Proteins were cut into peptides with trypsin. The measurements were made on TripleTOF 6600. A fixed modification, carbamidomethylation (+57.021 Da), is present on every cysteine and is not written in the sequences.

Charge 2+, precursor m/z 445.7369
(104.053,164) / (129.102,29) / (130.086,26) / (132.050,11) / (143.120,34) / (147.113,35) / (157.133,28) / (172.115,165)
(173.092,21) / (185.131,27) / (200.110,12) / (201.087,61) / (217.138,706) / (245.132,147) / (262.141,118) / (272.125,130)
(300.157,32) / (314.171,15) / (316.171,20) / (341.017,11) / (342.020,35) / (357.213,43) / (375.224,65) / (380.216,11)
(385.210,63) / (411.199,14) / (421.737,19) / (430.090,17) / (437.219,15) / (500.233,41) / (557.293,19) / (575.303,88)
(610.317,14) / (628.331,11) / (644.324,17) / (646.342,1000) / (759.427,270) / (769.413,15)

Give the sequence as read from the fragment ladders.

The precursor at m/z 445.7369, charge 2+, has a neutral mass of 889.459 Da.

y ladder from the C-terminus, baseline water + proton = 19.018:
y1 147.113: +128.095 = K
y2 262.141: +115.028 = D
y3 375.224: +113.083 = L/I
y5 575.303: +200.079 = a gap consistent with A + E
y6 646.342: +71.039 = A
y7 759.427: +113.085 = L/I
Last y -> MH+ (whole peptide): 131.04 = M

b ions, from the N-terminus, starting at a proton (1.007):
b2 245.132: +244.125 = a gap consistent with F + P, or L/I + M
b3 316.171: +71.039 = A

Together the steps give MLA[200.079 Da]LDK, with each open stretch written as its mass. L = Leu or Ile.

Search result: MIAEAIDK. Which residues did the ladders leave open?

- EA: calculated 200.080, observed 200.079
Peptide mass: 889.458 Da (calculated).

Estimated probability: 99%
Labelled peaks: {"147.113": "y1", "262.141": "y2", "375.224": "y3", "575.303": "y5", "646.342": "y6", "759.427": "y7", "380.216": "y7^2", "245.132": "b2", "316.171": "b3", "129.102": "y1-H2O", "130.086": "y1-NH3", "357.213": "y3-H2O", "557.293": "y5-H2O", "628.331": "y6-H2O", "217.138": "a2", "437.219": "precursor-NH3^2", "157.133": "int. IA-CO", "173.092": "int. AE-CO", "185.131": "int. IA", "201.087": "int. AE", "272.125": "int. AEA", "300.157": "int. AID", "314.171": "int. IAE", "385.210": "int. IAEA", "104.053": "immonium M"}